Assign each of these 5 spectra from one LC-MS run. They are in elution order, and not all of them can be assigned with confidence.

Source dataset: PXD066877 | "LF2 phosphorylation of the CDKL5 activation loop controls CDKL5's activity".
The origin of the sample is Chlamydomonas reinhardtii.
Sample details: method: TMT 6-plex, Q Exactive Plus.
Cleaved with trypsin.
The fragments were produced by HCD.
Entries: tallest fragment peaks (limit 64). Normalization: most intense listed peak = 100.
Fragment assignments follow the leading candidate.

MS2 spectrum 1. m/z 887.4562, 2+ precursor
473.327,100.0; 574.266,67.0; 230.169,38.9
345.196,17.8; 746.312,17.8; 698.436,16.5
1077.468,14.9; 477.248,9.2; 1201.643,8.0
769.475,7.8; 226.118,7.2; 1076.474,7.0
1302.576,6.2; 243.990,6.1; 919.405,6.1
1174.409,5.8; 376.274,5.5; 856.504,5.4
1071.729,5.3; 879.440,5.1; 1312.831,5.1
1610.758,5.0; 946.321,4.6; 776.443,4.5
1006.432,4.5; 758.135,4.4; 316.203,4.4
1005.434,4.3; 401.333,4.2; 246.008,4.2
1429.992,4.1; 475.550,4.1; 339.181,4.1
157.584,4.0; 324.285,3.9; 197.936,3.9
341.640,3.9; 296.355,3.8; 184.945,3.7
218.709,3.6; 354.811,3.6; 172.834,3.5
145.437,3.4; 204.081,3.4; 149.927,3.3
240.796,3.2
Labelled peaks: {"376.274": "y1+", "473.327": "y2+", "698.436": "y4+", "769.475": "y5+", "856.504": "y6+", "345.196": "b1+", "574.266": "b4+", "746.312": "b6+", "1005.434": "b9+", "1076.474": "b10+", "226.118": "PQ internal", "230.169": "intact tag", "1006.432": "b9+ iso1"}
First choice: (+229.16)-DGGDGN(+0.98)TASAPQPK(+229.16), very high

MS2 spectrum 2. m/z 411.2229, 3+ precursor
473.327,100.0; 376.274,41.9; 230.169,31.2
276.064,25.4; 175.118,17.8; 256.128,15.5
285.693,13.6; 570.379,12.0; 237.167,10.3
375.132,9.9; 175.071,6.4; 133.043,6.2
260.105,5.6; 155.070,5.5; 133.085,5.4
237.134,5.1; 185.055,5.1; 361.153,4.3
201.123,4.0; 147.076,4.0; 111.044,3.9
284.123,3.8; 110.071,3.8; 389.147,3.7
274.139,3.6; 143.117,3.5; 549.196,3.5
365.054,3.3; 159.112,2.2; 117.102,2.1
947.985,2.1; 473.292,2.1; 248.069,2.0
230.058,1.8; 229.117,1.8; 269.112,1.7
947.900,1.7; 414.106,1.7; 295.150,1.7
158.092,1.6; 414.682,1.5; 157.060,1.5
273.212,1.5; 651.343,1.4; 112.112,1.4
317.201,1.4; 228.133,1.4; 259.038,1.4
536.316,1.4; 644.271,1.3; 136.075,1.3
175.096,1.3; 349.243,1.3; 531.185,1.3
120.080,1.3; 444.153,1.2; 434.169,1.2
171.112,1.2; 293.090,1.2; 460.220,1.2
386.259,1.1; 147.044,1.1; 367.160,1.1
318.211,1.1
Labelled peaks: {"376.274": "y1+", "473.327": "y2+", "237.167": "y2++", "570.379": "y3+", "285.693": "y3++", "175.071": "b2+", "274.139": "b3+", "434.169": "b4+", "549.196": "b5+", "157.060": "b2-H2O+", "256.128": "b3-H2O+", "531.185": "b5-H2O+", "644.271": "b6-H2O+", "147.076": "a2+", "201.123": "DI-CO internal", "229.117": "DI internal", "248.069": "C(+57.02)D-CO internal", "260.105": "VC(+57.02) internal", "276.064": "C(+57.02)D internal", "375.132": "VC(+57.02)D internal", "389.147": "C(+57.02)DI internal", "133.043": "Imm-C(cam)", "230.169": "intact tag"}
First choice: SSVC(+57.02)DIPPK(+229.16), very high

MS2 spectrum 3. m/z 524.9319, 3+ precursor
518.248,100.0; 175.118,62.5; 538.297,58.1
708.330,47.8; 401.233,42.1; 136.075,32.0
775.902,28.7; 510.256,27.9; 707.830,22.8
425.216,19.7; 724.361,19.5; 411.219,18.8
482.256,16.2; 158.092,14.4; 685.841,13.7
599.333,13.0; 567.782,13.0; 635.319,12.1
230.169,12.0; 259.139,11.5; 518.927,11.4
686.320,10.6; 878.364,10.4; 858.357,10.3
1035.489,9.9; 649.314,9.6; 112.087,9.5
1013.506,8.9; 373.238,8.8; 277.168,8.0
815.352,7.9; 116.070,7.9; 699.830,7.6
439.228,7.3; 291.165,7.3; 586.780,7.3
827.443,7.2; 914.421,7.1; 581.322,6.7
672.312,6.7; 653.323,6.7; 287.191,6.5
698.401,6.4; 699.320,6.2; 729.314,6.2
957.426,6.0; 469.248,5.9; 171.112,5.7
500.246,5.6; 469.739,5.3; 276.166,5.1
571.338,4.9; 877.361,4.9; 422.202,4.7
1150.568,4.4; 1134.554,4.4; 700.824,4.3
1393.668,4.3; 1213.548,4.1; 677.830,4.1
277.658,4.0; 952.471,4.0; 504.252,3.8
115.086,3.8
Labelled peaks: {"175.118": "y1+", "276.166": "y2+", "439.228": "y3+", "538.297": "y4+", "653.323": "y5+", "724.361": "y6+", "586.780": "y10++", "287.191": "b1+", "401.233": "b2+", "599.333": "b4+", "698.401": "b5+", "1035.489": "b8+", "1134.554": "b9+", "158.092": "y1-NH3+", "259.139": "y2-NH3+", "422.202": "y3-NH3+", "635.319": "y5-H2O+", "858.357": "y7-NH3+", "957.426": "y8-NH3+", "581.322": "b4-H2O+", "373.238": "a2+", "571.338": "a4+", "518.927": "precursor-H2O+++", "112.087": "Imm-R-NH3", "136.075": "Imm-Y", "230.169": "intact tag"}
First choice: (+229.16)-GNPTVEADVYTR with a sodium ion in place of a proton (+21.982 Da); the site is not settled, high

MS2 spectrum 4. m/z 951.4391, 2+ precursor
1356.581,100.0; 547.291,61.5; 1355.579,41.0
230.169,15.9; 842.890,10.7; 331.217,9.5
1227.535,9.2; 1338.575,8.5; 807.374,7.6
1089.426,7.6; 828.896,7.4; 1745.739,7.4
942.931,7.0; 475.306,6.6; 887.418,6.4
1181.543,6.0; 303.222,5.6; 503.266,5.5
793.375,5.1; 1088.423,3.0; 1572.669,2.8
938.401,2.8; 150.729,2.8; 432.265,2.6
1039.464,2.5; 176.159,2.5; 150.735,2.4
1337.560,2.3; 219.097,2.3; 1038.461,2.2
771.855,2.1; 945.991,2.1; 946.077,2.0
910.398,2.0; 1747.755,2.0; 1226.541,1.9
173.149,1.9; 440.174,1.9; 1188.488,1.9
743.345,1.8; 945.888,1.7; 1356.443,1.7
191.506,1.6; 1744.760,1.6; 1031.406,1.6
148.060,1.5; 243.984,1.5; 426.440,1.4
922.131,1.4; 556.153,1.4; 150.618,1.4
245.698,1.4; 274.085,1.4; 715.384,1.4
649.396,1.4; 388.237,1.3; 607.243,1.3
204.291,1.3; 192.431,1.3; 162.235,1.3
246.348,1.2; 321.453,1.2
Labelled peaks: {"148.060": "y1+", "219.097": "y2+", "1031.406": "y12+", "1088.423": "y13+", "1355.579": "y16+", "331.217": "b1+", "432.265": "b2+", "547.291": "b3+", "715.384": "b5+", "1337.560": "y16-H2O+", "303.222": "a1+", "942.931": "precursor-NH3++", "230.169": "intact tag"}
First choice: (+229.16)-TTDPAVGGGYGAGEGAAAE + a sodium ion in place of a proton (+21.982 Da) (site open), low

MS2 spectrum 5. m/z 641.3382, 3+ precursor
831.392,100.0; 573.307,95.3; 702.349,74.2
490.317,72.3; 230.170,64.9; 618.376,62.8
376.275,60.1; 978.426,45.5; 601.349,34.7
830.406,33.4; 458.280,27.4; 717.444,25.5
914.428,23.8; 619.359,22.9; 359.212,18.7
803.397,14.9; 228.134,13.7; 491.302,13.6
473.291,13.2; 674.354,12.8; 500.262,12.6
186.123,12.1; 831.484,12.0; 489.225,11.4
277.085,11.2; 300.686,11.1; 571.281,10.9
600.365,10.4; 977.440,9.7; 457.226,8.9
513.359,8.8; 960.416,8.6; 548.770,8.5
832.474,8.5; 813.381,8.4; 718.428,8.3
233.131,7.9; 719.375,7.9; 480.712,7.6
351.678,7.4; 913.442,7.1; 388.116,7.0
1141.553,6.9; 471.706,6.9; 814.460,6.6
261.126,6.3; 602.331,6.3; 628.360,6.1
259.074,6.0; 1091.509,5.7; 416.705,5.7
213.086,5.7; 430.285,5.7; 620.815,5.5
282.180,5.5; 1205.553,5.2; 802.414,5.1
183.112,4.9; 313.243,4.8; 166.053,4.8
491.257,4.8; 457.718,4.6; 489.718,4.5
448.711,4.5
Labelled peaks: {"376.275": "y1+", "490.317": "y2+", "618.376": "y3+", "717.444": "y4+", "831.484": "y5+", "359.212": "b1+", "458.280": "b2+", "573.307": "b3+", "702.349": "b4+", "831.392": "b5+", "978.426": "b6+", "1091.509": "b7+", "1205.553": "b8+", "473.291": "y2-NH3+", "600.365": "y3-H2O+", "601.349": "y3-NH3+", "814.460": "y5-NH3+", "813.381": "b5-H2O+", "914.428": "b6-CH4SO+", "960.416": "b6-H2O+", "1141.553": "b8-CH4SO+", "430.285": "a2+", "674.354": "a4+", "803.397": "a5+", "228.134": "LN internal", "233.131": "M(+15.99)L-CO internal", "261.126": "M(+15.99)L internal", "277.085": "Q(+0.98)M(+15.99) internal", "230.170": "intact tag"}
First choice: (+229.16)-EVDEQ(+0.98)M(+15.99)LNVQNK(+229.16), very high